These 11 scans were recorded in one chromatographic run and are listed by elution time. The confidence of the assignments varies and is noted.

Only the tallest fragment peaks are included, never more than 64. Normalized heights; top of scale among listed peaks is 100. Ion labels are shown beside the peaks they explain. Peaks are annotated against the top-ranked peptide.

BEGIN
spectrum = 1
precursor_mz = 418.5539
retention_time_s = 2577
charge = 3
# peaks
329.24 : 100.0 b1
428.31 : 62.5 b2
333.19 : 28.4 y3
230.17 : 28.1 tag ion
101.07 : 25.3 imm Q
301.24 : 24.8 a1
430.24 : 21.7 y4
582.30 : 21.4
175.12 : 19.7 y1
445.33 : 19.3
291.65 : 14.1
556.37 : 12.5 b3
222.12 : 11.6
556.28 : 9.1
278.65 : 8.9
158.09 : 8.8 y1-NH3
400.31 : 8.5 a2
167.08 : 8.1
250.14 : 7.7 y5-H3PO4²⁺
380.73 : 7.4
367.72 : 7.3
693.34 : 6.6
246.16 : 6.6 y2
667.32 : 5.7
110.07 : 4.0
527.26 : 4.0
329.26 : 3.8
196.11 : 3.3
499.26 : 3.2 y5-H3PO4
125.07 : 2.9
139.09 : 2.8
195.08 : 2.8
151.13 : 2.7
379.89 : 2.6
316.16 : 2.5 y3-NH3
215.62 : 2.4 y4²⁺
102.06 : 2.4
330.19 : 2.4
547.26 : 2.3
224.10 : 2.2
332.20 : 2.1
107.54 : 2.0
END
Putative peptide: [TMT6plex]-VVQTS[Phospho]PSAR
Confidence in the match: very high, 98%
Lower-ranked matches: n/a
Calculated mass: 1252.6380 Da; Bonds covered: 7 of 8; Observed mass: 1252.640 Da

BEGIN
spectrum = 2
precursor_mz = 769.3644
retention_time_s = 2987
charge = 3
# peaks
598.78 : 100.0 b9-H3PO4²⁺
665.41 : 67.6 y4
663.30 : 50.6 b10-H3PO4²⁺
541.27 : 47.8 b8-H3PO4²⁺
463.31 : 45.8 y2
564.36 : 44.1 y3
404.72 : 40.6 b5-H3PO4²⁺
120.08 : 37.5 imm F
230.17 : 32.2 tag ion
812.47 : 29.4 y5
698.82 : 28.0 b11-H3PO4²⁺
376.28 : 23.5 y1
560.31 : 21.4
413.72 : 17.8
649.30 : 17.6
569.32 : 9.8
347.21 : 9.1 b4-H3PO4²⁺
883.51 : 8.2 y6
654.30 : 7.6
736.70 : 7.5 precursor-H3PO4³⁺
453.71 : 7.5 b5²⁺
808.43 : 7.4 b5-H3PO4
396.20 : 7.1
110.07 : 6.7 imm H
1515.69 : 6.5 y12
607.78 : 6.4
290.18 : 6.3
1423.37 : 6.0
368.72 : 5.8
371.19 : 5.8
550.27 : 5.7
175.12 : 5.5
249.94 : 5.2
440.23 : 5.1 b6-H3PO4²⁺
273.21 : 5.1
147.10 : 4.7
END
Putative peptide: [TMT6plex]-RTHS[Phospho]DASDDEAFTTSK[TMT6plex]
Confidence in the match: moderate, 70%
Lower-ranked matches: [TMT6plex]-RT[Phospho]HSDASDDEAFTTSK[TMT6plex] - very low, 30%
The peaks do not settle the modification site.
Observed mass: 2305.071 Da

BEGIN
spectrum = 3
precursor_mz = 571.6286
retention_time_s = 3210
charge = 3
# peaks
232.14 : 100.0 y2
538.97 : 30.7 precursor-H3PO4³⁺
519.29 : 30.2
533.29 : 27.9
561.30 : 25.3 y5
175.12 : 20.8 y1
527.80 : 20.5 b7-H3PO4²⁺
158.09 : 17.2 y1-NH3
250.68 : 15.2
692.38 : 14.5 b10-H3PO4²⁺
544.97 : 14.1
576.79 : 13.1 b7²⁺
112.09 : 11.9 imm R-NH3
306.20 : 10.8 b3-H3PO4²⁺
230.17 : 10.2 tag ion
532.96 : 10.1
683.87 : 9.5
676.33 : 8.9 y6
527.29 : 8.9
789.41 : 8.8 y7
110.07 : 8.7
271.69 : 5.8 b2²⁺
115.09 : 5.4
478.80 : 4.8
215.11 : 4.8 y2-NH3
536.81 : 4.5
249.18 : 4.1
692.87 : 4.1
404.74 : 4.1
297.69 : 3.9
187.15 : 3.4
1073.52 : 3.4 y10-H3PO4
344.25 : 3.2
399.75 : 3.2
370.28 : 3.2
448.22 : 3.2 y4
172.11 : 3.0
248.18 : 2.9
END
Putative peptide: [TMT6plex]-RRS[Phospho]NTLDITDGR
Confidence in the match: high, 90%
Lower-ranked matches: [TMT6plex]-RRSNT[Phospho]LDITDGR - very low, 10%
The peaks do not settle the modification site.
Calculated mass: 1711.8570 Da; Bonds covered: 7 of 11; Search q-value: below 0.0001; Observed mass: 1711.864 Da

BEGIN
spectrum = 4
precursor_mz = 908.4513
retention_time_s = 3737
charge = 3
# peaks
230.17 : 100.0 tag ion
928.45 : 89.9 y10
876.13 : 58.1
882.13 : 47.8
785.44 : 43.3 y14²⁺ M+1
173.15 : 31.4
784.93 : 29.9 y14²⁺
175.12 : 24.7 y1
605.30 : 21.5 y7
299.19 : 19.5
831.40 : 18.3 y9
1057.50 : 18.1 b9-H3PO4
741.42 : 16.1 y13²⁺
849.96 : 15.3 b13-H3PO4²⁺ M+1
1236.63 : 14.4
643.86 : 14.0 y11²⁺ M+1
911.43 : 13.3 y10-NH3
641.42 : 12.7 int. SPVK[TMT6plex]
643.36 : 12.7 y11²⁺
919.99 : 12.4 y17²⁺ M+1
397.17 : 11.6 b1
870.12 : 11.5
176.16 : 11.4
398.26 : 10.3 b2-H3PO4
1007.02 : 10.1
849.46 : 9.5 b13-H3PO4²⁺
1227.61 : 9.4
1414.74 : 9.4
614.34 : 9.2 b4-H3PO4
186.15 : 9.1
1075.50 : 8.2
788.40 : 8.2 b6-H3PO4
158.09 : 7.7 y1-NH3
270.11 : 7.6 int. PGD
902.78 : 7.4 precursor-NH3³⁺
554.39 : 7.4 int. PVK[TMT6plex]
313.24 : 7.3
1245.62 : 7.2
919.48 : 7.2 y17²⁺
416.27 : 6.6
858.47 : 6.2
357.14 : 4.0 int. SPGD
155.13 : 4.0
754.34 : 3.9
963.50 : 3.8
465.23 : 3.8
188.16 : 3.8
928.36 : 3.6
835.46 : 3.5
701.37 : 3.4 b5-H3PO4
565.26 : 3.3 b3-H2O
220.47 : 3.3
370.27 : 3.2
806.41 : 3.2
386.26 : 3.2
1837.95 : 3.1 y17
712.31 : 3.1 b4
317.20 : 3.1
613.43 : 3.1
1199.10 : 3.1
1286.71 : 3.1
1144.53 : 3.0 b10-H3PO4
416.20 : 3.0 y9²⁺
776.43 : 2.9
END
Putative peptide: [TMT6plex]-S[Phospho]VSESSPGDSPVK[TMT6plex]PPEGSSGAAR
Confidence in the match: moderate, 65%
Lower-ranked matches: [TMT6plex]-SVS[Phospho]ESSPGDSPVK[TMT6plex]PPEGSSGAAR - very low, 30%
The peaks do not settle the modification site.
Observed mass: 2722.332 Da

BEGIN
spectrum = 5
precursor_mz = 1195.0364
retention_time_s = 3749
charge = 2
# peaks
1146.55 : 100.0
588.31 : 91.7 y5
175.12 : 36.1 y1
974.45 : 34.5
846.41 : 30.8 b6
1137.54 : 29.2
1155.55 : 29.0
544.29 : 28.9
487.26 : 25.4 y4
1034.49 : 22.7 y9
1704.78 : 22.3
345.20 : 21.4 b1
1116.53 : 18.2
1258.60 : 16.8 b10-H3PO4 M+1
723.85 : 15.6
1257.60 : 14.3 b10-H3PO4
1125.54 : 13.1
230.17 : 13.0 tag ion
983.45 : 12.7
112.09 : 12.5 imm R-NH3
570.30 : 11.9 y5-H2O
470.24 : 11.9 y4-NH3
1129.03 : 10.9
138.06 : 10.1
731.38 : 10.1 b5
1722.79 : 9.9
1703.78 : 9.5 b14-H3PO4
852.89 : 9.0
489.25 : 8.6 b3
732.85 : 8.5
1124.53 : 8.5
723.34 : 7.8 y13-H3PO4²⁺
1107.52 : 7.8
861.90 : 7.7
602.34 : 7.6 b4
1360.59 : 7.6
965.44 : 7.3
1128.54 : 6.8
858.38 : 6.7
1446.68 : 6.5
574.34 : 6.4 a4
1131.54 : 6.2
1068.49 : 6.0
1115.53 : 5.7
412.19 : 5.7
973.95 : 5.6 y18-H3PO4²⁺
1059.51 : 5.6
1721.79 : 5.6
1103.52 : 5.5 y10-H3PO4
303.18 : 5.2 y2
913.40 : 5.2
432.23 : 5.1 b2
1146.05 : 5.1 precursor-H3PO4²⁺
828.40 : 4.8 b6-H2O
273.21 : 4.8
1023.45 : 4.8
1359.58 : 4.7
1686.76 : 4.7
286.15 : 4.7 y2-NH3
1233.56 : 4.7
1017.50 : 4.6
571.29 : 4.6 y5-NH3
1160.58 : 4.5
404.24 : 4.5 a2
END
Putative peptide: [TMT6plex]-DSGLEDGRES[Phospho]PSFDTPSQR
Confidence in the match: very high, 98%
Lower-ranked matches: n/a
Calculated mass: 2388.0434 Da; Bonds covered: 11 of 18; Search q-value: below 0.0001; Observed mass: 2388.058 Da

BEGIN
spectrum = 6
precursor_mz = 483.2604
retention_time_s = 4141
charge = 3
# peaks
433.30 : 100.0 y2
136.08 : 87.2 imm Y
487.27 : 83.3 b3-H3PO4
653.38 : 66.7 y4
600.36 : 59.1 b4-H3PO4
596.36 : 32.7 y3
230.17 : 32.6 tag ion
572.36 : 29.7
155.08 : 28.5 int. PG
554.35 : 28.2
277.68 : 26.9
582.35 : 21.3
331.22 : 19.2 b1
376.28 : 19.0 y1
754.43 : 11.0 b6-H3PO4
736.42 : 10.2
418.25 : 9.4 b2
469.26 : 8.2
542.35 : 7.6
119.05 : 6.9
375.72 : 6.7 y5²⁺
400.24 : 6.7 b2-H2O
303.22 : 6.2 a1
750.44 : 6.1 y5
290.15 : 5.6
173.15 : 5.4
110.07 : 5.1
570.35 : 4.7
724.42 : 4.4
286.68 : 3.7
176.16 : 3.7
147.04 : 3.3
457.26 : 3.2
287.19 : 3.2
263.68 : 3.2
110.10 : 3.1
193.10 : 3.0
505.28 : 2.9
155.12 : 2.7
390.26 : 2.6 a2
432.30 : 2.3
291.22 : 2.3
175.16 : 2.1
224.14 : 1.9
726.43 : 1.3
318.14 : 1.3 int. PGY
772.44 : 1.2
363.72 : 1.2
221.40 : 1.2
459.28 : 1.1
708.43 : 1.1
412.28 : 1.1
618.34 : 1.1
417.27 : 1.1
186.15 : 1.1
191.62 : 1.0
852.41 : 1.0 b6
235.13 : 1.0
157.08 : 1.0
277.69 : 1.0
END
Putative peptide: [TMT6plex]-TSS[Phospho]LPGYGK[TMT6plex]
Confidence in the match: very high, 98%
Lower-ranked matches: n/a
Calculated mass: 1446.7525 Da; Bonds covered: 7 of 8; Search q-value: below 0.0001; Observed mass: 1446.759 Da

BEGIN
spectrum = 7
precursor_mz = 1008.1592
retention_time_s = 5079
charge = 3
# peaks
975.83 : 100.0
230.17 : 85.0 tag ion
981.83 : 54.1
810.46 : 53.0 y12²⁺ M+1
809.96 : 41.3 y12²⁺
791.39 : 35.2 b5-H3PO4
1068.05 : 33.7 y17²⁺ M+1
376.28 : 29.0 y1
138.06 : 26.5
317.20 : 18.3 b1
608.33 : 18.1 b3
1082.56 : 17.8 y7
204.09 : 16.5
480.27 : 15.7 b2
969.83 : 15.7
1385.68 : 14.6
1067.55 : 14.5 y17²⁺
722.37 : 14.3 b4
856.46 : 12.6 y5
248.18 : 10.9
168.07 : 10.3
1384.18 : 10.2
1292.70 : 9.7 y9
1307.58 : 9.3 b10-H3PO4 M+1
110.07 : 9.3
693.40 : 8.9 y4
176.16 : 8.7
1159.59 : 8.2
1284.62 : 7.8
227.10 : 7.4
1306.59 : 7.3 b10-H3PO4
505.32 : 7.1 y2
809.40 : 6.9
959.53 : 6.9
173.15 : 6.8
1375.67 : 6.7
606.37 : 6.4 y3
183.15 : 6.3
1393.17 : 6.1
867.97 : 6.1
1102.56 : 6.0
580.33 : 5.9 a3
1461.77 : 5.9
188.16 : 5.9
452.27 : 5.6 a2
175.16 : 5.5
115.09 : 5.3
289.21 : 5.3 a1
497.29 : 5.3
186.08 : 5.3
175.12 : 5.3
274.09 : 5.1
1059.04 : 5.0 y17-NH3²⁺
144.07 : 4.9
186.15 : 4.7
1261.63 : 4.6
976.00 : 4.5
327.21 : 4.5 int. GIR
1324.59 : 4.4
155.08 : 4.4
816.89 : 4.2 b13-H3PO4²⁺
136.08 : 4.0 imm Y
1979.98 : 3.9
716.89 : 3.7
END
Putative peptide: [TMT6plex]-SYQNS[Phospho]PSSEDGIRPLPEYSTEK[TMT6plex]
Confidence in the match: high, 90%
Lower-ranked matches: [TMT6plex]-SYQNSPS[Phospho]SEDGIRPLPEYSTEK[TMT6plex] - very low, 5%
The peaks do not settle the modification site.
Calculated mass: 3021.4374 Da; Bonds covered: 13 of 21; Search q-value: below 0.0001; Observed mass: 3021.456 Da

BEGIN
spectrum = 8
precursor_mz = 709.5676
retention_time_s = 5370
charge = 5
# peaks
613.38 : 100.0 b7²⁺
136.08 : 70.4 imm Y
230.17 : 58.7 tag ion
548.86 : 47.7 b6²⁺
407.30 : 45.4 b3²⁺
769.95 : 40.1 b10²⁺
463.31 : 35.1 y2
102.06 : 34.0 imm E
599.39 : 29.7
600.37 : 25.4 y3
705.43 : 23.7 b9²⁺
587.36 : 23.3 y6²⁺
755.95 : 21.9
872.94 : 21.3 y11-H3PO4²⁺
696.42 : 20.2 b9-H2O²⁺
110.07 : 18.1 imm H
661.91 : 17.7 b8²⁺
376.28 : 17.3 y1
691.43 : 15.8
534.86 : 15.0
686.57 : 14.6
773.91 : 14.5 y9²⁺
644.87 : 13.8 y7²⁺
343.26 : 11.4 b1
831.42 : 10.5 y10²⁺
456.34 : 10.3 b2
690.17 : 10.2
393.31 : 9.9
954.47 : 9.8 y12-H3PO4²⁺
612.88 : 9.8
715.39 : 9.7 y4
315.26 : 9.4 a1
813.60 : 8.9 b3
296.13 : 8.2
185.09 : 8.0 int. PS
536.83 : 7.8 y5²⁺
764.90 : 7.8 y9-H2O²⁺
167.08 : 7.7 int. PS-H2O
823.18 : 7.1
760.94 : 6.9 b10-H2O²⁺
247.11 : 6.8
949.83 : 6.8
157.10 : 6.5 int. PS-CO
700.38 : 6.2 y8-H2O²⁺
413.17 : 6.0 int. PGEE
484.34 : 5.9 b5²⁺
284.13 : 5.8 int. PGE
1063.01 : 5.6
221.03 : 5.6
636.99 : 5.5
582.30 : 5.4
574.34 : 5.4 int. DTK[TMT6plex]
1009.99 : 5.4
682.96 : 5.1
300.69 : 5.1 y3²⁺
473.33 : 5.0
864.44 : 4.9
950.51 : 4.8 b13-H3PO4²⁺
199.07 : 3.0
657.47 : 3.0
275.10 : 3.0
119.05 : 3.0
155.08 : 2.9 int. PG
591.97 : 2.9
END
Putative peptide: [TMT6plex]-LLK[TMT6plex]PGEEPSEYT[Phospho]DEEDTK[TMT6plex]DHSK[TMT6plex]
Confidence in the match: high, 90%
Lower-ranked matches: [TMT6plex]-LLK[TMT6plex]PGEEPSEY[Phospho]TDEEDTK[TMT6plex]DHSK[TMT6plex] - very low, 5%
The peaks do not settle the modification site.
Calculated mass: 3542.7841 Da; Bonds covered: 18 of 21; Observed mass: 3542.802 Da

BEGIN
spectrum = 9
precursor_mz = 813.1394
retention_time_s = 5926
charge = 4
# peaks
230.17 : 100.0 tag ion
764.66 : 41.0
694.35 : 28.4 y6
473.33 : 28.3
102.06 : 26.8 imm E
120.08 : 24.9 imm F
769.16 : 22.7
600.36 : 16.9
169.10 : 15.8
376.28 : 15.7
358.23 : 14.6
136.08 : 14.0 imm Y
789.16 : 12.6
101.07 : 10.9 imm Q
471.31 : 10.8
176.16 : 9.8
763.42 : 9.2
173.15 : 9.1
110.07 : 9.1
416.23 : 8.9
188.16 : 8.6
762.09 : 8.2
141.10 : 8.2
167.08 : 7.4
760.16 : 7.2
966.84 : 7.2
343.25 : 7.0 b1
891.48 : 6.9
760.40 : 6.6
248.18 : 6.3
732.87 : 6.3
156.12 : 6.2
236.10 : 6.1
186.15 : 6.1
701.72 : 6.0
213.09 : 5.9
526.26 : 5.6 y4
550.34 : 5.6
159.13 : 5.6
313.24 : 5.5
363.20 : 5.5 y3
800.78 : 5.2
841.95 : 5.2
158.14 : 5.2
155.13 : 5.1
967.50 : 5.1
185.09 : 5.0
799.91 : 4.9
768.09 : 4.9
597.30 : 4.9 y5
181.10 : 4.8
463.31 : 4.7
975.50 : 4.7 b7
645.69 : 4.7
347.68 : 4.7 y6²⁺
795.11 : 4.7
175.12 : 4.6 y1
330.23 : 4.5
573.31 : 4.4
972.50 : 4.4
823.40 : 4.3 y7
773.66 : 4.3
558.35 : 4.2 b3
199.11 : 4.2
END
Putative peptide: [TMT6plex]-LSQSSQDSS[Phospho]PVRNLPSFGTEEPAYSTR
Confidence in the match: very low, 35%
Lower-ranked matches: [TMT6plex]-LSQSSQDSSPVRNLPS[Phospho]FGTEEPAYSTR - very low, 20%; [TMT6plex]-LSQSSQDSSPVRNLPSFGT[Phospho]EEPAYSTR - very low, 15%; [TMT6plex]-LSQSSQDS[Phospho]SPVRNLPSFGTEEPAYSTR - very low, 10%
The peaks do not settle the modification site.
Observed mass: 3248.528 Da

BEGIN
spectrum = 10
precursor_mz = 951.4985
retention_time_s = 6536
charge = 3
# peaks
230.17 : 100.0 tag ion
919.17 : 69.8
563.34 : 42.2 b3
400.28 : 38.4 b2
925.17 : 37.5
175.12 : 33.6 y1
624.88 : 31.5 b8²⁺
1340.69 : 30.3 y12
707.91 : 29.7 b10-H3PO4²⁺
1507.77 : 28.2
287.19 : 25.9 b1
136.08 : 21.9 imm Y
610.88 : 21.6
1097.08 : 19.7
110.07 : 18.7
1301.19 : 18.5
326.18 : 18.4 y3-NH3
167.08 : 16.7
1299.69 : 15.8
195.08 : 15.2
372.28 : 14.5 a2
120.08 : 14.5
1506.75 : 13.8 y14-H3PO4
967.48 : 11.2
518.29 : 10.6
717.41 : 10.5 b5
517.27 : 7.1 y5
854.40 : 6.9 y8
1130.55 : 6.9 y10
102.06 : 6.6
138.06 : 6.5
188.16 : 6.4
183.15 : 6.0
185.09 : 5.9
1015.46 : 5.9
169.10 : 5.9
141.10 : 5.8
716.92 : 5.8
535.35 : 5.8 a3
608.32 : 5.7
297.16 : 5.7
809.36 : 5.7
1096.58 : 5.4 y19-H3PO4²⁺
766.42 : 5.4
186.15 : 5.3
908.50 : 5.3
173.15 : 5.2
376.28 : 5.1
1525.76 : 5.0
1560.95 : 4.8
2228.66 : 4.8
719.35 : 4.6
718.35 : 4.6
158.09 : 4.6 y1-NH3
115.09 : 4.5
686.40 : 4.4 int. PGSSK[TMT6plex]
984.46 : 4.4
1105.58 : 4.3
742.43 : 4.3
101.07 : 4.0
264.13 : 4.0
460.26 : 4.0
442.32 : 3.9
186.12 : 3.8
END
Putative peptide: [TMT6plex]-GLYPGSSK[TMT6plex]PS[Phospho]PIYISSYSSPAR
Confidence in the match: very high, 98%
Lower-ranked matches: n/a
Calculated mass: 2851.4563 Da; Bonds covered: 10 of 21; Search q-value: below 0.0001; Observed mass: 2851.474 Da

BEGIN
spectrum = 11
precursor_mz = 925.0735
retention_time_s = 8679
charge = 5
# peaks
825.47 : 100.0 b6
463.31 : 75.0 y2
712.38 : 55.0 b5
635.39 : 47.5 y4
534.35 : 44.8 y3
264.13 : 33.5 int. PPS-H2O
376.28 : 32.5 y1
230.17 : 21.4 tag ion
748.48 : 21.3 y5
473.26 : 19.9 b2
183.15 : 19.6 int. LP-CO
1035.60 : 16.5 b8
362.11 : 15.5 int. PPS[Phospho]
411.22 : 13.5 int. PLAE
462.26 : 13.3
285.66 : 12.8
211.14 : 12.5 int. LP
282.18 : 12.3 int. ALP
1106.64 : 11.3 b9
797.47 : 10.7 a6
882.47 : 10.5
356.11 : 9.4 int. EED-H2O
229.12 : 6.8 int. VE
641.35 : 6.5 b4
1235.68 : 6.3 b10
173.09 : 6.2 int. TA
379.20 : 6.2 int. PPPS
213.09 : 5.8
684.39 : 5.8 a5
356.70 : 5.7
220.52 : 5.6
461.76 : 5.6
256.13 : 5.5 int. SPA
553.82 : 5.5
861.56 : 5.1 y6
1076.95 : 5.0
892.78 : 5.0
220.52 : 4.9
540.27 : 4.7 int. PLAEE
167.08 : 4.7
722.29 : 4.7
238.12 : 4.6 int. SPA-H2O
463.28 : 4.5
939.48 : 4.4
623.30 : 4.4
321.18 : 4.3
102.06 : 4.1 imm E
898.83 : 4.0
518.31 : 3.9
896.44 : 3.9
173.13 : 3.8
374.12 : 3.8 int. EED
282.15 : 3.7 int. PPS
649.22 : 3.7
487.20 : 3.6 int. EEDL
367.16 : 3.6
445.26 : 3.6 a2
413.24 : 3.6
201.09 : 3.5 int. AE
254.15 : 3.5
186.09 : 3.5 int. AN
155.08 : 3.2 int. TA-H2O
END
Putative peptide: [TMT6plex]-DQPAALPLAEETANLPPS[Phospho]PPPSPASEQTATVEEDLLTASK[TMT6plex]
Confidence in the match: very low, 35%
Lower-ranked matches: [TMT6plex]-DQPAALPLAEETANLPPSPPPS[Phospho]PASEQTATVEEDLLTASK[TMT6plex] - very low, 30%; [TMT6plex]-DQPAALPLAEETANLPPSPPPSPAS[Phospho]EQTATVEEDLLTASK[TMT6plex] - very low, 5%; [TMT6plex]-DQPAALPLAEETANLPPSPPPSPASEQTAT[Phospho]VEEDLLTASK[TMT6plex] - very low, 5%
The peaks do not settle the modification site.
Observed mass: 4620.331 Da

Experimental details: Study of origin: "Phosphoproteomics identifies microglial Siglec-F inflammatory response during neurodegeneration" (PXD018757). The sample was obtained from Mus musculus. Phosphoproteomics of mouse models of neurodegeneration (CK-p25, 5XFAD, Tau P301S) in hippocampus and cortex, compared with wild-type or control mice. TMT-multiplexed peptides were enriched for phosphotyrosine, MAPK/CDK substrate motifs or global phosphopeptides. Digestion was done with trypsin. Method used for fragmentation: HCD.